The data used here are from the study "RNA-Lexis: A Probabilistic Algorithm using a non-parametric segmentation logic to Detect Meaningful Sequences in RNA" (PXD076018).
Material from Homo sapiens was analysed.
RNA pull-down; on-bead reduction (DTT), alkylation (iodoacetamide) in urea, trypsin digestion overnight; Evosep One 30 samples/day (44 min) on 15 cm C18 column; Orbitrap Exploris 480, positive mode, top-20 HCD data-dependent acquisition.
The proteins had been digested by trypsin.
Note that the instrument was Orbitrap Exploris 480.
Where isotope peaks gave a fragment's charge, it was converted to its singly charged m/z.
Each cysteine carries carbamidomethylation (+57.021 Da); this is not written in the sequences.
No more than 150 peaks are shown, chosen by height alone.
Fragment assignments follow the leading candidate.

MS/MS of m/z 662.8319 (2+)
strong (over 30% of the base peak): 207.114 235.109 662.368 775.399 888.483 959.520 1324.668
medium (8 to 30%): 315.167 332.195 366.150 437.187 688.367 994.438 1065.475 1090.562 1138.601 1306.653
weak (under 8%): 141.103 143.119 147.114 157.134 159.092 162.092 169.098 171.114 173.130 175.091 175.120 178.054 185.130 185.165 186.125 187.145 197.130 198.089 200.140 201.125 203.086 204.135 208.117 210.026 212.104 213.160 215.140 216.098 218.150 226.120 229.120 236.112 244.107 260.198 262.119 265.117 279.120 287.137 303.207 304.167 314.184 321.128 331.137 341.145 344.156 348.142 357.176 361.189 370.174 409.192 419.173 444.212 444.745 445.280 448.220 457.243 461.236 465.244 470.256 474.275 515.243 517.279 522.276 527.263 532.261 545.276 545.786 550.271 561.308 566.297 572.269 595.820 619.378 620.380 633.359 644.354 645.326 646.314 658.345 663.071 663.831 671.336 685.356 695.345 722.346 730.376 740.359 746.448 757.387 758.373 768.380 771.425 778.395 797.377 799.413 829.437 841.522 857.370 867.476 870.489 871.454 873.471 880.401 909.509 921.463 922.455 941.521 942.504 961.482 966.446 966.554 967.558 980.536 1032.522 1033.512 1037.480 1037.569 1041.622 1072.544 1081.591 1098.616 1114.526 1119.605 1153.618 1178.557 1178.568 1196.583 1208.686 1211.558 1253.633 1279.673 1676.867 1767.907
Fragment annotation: none made
Leading candidate: none found